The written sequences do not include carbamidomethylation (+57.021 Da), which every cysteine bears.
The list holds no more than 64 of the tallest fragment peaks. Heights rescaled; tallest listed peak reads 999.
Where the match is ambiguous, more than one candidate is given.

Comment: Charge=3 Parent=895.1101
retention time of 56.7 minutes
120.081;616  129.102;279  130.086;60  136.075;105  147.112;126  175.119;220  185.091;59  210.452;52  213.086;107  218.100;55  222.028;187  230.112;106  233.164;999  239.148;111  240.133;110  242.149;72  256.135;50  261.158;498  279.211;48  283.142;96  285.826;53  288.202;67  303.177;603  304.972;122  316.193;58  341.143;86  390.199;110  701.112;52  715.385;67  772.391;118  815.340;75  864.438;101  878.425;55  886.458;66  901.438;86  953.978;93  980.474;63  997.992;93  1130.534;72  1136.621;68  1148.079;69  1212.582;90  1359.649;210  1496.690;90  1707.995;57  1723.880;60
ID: FIETQASPSILHTQTQEGPLSDQR
Probability correct: 0.90
PTMs: none
Molecular formula: C115H183N33O41
Theoretical neutral mass: 2682.3249 Da
Protein: DNA-dependent protein kinase catalytic subunit (Prkdc, P97313)
Position in protein: 2602-2625
Cleavage: one end was not made by the enzyme
Annotation:
* 175.119 = y1
* 303.177 = y2
* 715.385 = y6
* 772.391 = y7
* 901.438 = y8
* 1130.534 = y10
* 1359.649 = y12
* 1496.690 = y13
* 953.978 = y17++
* 261.158 = b2
* 390.199 = b3
* 233.164 = a2
* 185.091 = SP internal
* 230.112 = TQ internal
* 120.081 = imm. F

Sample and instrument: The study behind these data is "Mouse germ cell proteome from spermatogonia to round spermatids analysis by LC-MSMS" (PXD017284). Origin (species): Mus musculus. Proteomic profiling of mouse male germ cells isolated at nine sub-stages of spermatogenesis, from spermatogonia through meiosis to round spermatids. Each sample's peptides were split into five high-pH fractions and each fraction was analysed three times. Conditions of this sample: material: male germ cells; fraction: fraction 2. Digestion of the proteins employed trypsin. Fragmentation: HCD; instrument: Q Exactive HF.